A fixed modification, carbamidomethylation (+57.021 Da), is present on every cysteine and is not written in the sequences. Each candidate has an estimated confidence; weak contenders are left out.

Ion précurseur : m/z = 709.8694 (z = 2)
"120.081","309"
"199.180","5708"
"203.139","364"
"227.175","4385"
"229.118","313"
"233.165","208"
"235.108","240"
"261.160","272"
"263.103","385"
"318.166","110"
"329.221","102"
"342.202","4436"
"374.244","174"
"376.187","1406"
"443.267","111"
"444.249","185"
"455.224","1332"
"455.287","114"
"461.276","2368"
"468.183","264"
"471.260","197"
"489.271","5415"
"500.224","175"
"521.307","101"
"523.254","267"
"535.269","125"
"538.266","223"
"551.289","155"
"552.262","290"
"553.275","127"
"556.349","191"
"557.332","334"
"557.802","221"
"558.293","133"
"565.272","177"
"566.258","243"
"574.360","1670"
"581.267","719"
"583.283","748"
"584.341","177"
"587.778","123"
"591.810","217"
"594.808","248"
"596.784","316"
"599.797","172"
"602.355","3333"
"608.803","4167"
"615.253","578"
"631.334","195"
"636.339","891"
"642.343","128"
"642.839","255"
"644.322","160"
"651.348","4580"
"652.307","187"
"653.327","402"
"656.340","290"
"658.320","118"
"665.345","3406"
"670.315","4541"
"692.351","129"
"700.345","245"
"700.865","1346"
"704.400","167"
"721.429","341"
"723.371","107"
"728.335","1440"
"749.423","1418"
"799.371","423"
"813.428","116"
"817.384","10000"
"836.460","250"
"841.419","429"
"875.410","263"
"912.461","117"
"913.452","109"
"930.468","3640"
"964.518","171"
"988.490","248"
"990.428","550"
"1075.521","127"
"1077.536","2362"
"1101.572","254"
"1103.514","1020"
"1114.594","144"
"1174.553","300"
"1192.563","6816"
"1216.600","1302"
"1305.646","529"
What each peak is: imm. F at 120.081; a2 at 199.180; y2 at 203.139; b2 at 227.175; int(LD) at 229.118; int(FI-CO) at 233.165; int(FS) at 235.108; int(FI) at 261.160; int(DF) at 263.103; y3 at 318.166; b3 at 342.202; int(LDF) at 376.187; y4 at 455.224; a4 at 461.276; int(SQHD) at 468.183; b4-H2O at 471.260; b4 at 489.271; int(FSQH) at 500.224; int(DFIF) at 523.254; b9++ at 551.289; y5-H2O at 565.272; y5-NH3 at 566.258; a5 at 574.360; y5 at 583.283; b5-H2O at 584.341; y10-H2O++ at 587.778; y10++ at 596.784; b10-H2O++ at 599.797; b5 at 602.355; b10++ at 608.803; y11-H2O++ at 644.322; y6-H2O at 652.307; y11++ at 653.327; b11-H2O++ at 656.340; b11++ at 665.345; y6 at 670.315; parent-H2O++ at 700.865; a6 at 721.429; b6 at 749.423; y7-H2O at 799.371; y7 at 817.384; b7 at 836.460; y8-H2O at 912.461; y8 at 930.468; b8 at 964.518; y9 at 1077.536; b9 at 1101.572; y10-H2O at 1174.553; y10 at 1192.563; b10 at 1216.600; y11 at 1305.646
Rank 1: LLDFIFSQHDLA 0.99
Chemical formula: C67H99N15O19
Calculated monoisotopic mass: 1417.7242 Da
Precursor error: +0.1 ppm
Measured neutral mass: 1417.724 Da

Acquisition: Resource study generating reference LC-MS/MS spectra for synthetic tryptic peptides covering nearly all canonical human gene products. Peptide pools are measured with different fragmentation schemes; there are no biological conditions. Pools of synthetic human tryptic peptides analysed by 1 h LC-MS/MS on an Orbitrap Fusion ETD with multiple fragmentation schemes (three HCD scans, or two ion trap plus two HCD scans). Experimental condition: run type: standard. Fragmentation: HCD. These are synthetic peptides, not a digest.